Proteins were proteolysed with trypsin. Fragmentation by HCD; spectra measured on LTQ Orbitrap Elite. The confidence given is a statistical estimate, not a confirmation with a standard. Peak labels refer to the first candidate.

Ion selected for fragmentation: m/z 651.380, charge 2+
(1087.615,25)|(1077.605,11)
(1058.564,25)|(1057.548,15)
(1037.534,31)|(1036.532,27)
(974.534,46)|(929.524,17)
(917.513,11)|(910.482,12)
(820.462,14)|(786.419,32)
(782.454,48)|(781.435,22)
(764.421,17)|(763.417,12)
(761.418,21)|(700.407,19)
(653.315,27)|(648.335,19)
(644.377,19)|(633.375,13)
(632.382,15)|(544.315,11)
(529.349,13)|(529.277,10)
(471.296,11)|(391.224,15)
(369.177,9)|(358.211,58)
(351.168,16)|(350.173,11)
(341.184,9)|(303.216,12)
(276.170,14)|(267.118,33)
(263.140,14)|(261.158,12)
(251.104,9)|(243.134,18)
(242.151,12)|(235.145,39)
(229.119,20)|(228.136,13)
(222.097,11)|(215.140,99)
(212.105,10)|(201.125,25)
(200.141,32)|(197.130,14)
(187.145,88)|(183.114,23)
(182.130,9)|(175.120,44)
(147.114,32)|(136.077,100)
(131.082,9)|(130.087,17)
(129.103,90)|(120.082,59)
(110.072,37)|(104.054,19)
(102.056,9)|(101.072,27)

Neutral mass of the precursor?
Take the m/z, subtract 1.00728, multiply what remains by 2, and you get 1300.745 Da.

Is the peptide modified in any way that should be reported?
No.

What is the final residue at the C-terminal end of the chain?
Residue: lysine (K).

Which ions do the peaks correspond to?
147.114  y1 +K
303.216  y2 +R
648.335  y5 +TED
761.418  y6 +I
917.513  y8 +GV
974.534  y9 +G
1087.615  y10 +L
544.315  y10²⁺
215.140  b2 +TL
129.103  y1-H2O
130.087  y1-NH3
529.277  y4-H2O
197.130  b2-H2O
187.145  a2
228.136  int LGG
102.056  imm E

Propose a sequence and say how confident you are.
TLLGGVITEDRK, probability 0.99
Likely interfering peptide: EIFEHDQLIR [z=2] - y1 175.120, b2 243.134, y4 529.349, y5 644.377, y6 781.435, y7 910.482, y8 1057.548